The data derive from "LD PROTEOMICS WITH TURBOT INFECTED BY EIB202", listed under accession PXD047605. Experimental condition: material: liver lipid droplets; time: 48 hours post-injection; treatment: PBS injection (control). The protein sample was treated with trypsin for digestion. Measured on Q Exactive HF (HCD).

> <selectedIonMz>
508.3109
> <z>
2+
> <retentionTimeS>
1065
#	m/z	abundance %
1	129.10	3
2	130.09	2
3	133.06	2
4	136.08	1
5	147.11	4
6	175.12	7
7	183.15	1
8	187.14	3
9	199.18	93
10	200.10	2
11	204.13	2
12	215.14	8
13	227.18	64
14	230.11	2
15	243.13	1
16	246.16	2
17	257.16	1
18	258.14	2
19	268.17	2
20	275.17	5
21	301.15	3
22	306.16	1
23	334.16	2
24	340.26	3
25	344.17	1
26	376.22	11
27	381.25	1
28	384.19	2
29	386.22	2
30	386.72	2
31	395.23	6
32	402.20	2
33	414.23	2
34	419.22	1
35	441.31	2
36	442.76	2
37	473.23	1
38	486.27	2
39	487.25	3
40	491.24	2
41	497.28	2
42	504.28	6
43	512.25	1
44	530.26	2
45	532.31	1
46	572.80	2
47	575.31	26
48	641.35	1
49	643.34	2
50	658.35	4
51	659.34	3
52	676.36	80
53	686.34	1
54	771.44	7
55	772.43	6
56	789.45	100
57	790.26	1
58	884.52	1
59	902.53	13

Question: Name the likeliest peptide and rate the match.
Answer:
#1 LLITAQTQK - almost certain

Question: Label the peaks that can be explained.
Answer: [(789.45, "y7"), (199.18, "a2"), (676.36, "y6"), (227.18, "b2"), (575.31, "y5"), (902.53, "y8"), (376.22, "y3"), (215.14, "int(IT)"), (771.44, "y7-H2O"), (504.28, "y4"), (395.23, "y7^2"), (275.17, "y2"), (658.35, "y6-H2O"), (147.11, "y1"), (187.14, "int(IT-CO)"), (340.26, "b3"), (129.10, "y1-H2O"), (659.34, "y6-NH3"), (301.15, "int(TAQ)"), (487.25, "y4-NH3"), (230.11, "int(QT)"), (402.20, "int(TAQT)"), (258.14, "y2-NH3"), (442.76, "y8-H2O^2"), (486.27, "y4-H2O"), (414.23, "int(ITAQ)"), (130.09, "y1-NH3"), (441.31, "b4"), (200.10, "int(AQ)"), (386.22, "y7-H2O^2"), (257.16, "y2-H2O"), (884.52, "y8-H2O")]